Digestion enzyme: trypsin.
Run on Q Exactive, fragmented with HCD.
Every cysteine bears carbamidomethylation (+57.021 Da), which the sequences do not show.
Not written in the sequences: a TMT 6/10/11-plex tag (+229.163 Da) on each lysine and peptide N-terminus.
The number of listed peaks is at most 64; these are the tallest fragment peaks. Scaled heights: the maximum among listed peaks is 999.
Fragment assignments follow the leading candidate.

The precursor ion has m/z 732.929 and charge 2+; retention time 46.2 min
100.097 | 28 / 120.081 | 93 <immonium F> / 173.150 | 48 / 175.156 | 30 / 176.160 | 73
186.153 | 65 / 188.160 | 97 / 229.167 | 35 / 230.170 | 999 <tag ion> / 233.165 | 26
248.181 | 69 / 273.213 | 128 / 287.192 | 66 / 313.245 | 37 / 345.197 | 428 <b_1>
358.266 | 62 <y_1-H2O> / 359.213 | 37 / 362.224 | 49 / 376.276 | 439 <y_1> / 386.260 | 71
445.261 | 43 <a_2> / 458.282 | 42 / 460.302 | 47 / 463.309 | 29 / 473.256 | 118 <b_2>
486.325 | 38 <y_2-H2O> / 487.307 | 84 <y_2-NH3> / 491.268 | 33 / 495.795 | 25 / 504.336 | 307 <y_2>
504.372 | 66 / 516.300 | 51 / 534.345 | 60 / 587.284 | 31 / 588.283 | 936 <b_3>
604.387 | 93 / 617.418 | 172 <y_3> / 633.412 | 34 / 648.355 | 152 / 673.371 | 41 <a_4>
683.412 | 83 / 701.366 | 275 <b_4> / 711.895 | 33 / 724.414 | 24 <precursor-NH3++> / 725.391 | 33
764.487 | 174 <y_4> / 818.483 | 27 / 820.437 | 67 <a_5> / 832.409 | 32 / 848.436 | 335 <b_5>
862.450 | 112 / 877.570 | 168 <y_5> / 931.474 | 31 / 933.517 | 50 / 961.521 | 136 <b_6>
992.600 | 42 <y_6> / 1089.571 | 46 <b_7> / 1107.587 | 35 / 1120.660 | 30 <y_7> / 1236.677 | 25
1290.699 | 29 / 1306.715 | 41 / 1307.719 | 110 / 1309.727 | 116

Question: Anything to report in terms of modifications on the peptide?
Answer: No, none to report.

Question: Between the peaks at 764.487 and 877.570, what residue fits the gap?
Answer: Taking the difference yields 113.083, in agreement with leucine or isoleucine (L/I), residue mass 113.084.

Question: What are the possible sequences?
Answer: DQDIFIQK
Est. probability: 99%

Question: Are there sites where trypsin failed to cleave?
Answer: No, none.

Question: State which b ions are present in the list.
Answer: b1, b2, b3, b4, b5, b6 and b7.